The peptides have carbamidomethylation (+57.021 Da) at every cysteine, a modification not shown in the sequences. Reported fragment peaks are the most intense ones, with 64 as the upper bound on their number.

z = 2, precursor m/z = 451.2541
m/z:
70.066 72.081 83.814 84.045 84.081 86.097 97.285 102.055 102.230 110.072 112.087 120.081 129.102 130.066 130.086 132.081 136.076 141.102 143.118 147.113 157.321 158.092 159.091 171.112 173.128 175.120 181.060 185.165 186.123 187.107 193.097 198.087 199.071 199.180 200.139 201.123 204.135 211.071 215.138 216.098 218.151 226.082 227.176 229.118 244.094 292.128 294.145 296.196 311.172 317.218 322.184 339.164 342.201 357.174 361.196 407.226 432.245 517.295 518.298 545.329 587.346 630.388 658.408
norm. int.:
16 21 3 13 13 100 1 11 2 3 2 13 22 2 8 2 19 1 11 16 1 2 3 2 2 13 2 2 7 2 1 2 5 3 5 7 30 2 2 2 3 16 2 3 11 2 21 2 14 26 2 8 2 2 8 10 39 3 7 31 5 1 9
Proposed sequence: ENILDLGK [very strong]
Modifications: none
Precursor error: +2.2 ppm
Explained intensity: 66%
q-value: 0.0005
Neutral mass: 900.494 Da
Order not shown by the fragments: E1-N2
Fragment matches: 147.113 is y1, 204.135 is y2, 317.218 is y3, 432.245 is y4, 545.329 is y5, 658.408 is y6, 244.094 is b2, 357.174 is b3, 129.102 is y1-H2O, 130.086 is y1-NH3, 186.123 is y2-H2O, 187.107 is y2-NH3, 226.082 is b2-H2O, 339.164 is b3-H2O, 102.055 is a1, 216.098 is a2, 143.118 is internal-LG-CO, 171.112 is internal-LG, 199.180 is internal-IL-CO, 201.123 is internal-LD-CO, 227.176 is internal-IL, 229.118 is internal-LD, 342.201 is internal-ILD, 84.045 is imm(E-H2O), 84.081 is imm(K-NH3), 86.097 is imm(L/I)

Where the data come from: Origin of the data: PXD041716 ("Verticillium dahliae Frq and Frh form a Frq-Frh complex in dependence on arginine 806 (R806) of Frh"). The sample originates from Verticillium dahliae JR2. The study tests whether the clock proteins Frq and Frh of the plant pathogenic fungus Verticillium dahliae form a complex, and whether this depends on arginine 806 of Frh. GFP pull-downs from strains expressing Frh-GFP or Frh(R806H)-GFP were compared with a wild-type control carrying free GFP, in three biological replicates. Conditions of this sample: strain: JR2; material: mycelium; medium: simulated xylem medium; time: 2 days; extract: GFP pull-down eluate. Digest: trypsin. The data come from Q Exactive HF. The software merged each recognised isotope cluster into one peak at charge 1.